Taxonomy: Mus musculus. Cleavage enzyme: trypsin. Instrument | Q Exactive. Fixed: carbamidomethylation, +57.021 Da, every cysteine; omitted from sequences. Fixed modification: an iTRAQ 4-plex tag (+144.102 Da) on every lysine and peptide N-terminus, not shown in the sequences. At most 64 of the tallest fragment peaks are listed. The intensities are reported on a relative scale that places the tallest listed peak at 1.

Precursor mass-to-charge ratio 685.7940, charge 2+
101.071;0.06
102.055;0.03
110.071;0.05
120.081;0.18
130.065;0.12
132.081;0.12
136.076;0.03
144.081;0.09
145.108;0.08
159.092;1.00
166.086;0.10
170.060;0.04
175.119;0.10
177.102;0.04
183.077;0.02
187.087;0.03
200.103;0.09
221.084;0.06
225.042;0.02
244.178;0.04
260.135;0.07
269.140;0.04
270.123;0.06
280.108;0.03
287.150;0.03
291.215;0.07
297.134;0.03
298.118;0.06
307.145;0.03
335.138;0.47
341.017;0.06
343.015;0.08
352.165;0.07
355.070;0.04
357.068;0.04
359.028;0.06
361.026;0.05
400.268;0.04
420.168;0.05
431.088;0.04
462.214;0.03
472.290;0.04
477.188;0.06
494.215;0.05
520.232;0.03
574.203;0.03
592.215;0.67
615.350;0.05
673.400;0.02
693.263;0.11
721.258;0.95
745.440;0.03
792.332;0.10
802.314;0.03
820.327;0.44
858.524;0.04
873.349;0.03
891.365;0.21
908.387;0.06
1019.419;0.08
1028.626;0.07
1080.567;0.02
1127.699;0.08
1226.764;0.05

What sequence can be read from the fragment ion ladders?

Neutral precursor mass: 1369.573 Da, from m/z 685.7940 at charge 2+.

b series, read from the N-terminus, beginning at a proton (1.007):
b1 260.135: +259.128 = D with the terminal +144.10
b2 420.168: +160.033 = C(+57.02)
b3 477.188: +57.020 = G
b4 592.215: +115.027 = D
b5 721.258: +129.043 = E
b6 820.327: +99.069 = V
b7 891.365: +71.038 = A
b8 1019.419: +128.054 = Q
From the end of the b ladder to the whole peptide (MH+, less water): 333.15 = maybe F + W; order not shown

Combined: DCGDEVAQ[333.15]. These steps give only the mass of each gap.

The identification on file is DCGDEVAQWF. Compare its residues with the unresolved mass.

The gap of 333.15 is WF, calculated 333.148.
Peptide mass: 1369.573 Da (calculated).

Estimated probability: 0.99
Explained peaks:
  101.07 imm(Q)
  102.06 imm(E)
  120.08 imm(F)
  145.11 intact tag
  159.09 imm(W)
  166.09 y1
  200.10 AQ internal
  260.14 b1
  352.17 y2
  420.17 b2
  462.21 y3-H2O
  477.19 b3
  574.20 b4-H2O
  592.22 b4
  693.26 a5
  721.26 b5
  792.33 a6
  802.31 b6-H2O
  820.33 b6
  873.35 b7-H2O
  891.37 b7
  1019.42 b8